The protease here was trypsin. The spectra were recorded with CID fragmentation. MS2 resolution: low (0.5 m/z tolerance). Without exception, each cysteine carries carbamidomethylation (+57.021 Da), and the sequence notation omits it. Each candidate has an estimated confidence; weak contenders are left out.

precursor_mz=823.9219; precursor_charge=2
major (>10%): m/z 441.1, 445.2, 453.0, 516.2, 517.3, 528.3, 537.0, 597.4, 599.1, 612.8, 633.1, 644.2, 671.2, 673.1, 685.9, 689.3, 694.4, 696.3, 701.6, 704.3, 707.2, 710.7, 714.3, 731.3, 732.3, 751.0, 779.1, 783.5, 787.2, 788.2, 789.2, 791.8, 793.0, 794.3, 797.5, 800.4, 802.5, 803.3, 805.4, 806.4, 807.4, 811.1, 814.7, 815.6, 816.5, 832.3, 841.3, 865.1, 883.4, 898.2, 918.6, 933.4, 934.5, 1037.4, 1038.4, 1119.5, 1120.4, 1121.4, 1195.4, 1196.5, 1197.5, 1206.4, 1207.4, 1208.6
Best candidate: AGGAALSGETTSQANAIK (prob. 99%)
Modifications: none; Calculated monoisotopic mass: 1645.8271 Da
Peak identities: b6 at 441.1, y4 at 445.2, y5 at 516.2, b7 at 528.3, y6 at 644.2, b9-H2O at 696.3, b9 at 714.3, y7 at 731.3, y8 at 832.3, y9 at 933.4, y11 at 1119.5, y11 13C at 1120.4, y12 at 1206.4, y12 13C at 1207.4